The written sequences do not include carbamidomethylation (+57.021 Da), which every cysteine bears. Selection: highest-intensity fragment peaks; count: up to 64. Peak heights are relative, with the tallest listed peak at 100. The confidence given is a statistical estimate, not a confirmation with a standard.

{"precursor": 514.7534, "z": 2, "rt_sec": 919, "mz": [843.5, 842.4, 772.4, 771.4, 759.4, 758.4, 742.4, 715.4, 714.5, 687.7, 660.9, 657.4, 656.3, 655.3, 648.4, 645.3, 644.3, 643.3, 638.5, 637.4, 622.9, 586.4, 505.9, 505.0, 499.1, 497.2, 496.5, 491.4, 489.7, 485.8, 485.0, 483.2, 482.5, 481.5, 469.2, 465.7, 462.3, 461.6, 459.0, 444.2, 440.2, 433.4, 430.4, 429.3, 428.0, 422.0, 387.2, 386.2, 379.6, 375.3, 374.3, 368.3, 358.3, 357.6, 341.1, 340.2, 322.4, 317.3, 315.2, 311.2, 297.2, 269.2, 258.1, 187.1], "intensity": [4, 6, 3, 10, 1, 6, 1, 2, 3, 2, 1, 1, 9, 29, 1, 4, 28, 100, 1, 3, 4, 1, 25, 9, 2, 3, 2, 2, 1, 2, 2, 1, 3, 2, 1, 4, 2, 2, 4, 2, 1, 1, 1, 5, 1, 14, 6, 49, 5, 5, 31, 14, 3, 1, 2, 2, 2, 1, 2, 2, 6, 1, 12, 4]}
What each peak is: 374.3 (y4+), 643.3 (y7+), 714.5 (y8+), 771.4 (y9+), 842.4 (y10+), 422.0 (y10++), 258.1 (b3+), 386.2 (b5+), 499.1 (b6+), 655.3 (b8+), 297.2 (b4-H2O+), 368.3 (b5-H2O+), 637.4 (b8-H2O+), 505.9 (p-H2O++), 375.3 (y4+ isotope), 387.2 (b5+ isotope), 638.5 (b8-H2O+ isotope), 644.3 (y7+ isotope), 656.3 (b8+ isotope), 715.4 (y8+ isotope), 772.4 (y9+ isotope), 843.5 (y10+ isotope)
Candidates, best first:
#1 GEAGAP[+15.9949]GVP[+15.9949]GGK [favoured]
Measured neutral mass: 1027.492 Da

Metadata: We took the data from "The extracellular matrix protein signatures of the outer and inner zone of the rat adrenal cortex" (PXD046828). Material from Rattus norvegicus was analysed. Cleaved with trypsin. Precursors were fragmented using CID; instrument: LTQ Orbitrap Velos. MS2 resolution: low (0.5 m/z tolerance).